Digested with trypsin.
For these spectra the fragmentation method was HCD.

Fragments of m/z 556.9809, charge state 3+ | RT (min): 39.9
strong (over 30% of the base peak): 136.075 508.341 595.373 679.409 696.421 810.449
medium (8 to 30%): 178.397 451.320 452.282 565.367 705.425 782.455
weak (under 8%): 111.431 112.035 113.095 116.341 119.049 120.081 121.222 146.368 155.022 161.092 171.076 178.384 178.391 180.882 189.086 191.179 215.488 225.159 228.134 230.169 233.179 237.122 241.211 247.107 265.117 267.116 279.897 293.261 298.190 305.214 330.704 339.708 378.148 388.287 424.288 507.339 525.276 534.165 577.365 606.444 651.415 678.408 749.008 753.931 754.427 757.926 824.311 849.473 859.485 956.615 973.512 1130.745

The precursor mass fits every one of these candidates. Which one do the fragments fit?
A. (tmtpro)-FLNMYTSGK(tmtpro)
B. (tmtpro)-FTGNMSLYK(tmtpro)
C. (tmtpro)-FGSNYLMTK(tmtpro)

A; (tmtpro)-FLNMYTSGK(tmtpro). Counting the matched b and y ions gives 11 for A, 2 for B and 2 for C.

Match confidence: near certain
Assigned peaks:
- immonium F, 120.081
- immonium Y, 136.075
- internal TS-CO, 161.092
- internal TS-H2O, 171.076
- internal TS, 189.086
- internal LN, 228.134
- internal YT-CO, 237.122
- internal YT-H2O, 247.107
- internal YT, 265.117
- y3^2, 298.190
- cleaved tag, 305.214
- y4-H2O^2, 339.708
- a1, 424.288
- y1, 451.320
- b1, 452.282
- y2, 508.341
- b2, 565.367
- y3-H2O, 577.365
- y3, 595.373
- a3, 651.415
- y4-H2O, 678.408
- b3, 679.409
- y4, 696.421
- a4, 782.455
- b4, 810.449
- y5, 859.485
- b5, 973.512